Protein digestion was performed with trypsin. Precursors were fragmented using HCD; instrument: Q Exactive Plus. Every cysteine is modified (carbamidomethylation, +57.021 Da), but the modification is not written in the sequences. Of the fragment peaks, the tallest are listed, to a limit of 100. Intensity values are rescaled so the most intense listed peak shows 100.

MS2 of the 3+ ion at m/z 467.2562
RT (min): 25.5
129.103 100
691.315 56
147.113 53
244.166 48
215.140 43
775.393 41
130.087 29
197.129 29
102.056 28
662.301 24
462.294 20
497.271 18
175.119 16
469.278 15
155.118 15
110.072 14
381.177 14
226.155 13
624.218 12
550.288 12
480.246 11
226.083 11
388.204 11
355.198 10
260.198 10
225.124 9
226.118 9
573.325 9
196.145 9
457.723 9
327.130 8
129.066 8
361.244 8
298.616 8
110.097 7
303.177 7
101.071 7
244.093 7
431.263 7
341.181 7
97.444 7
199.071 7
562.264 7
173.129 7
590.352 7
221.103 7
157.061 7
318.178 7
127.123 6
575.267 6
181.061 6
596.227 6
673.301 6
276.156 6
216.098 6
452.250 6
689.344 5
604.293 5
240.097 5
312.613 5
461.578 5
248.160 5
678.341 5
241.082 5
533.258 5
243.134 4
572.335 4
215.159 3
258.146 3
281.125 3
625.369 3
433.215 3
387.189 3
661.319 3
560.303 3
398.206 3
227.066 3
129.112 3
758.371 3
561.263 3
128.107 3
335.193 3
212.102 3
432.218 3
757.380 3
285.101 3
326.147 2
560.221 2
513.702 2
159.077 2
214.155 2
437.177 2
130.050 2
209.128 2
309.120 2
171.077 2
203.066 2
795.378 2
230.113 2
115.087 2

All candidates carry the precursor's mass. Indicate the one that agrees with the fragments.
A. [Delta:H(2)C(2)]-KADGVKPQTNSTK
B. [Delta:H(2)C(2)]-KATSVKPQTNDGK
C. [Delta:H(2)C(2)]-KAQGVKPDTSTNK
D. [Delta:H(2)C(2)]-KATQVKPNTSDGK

Candidate A: [Delta:H(2)C(2)]-KADGVKPQTNSTK. b and y ions matched in the spectrum: 15 for A, 4 for B, 5 for C and 3 for D.

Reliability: probable
Fragment ions:
129.10  y1-H2O
147.11  y1
775.39  y7
130.09  y1-NH3
497.27  b5
469.28  a5
155.12  b1
381.18  b4-NH3
226.16  b2
550.29  y5
480.25  b5-NH3
388.20  y7²⁺
225.12  y4²⁺
101.07  Q immonium
244.09  internal ADG
341.18  b3
127.12  a1
452.25  y8²⁺
461.58  parent-NH3³⁺
248.16  y2
678.34  y6
533.26  y5-NH3
625.37  b6
661.32  y6-NH3
398.21  b4
758.37  y7-NH3
335.19  y3
757.38  y7-H2O
209.13  b2-NH3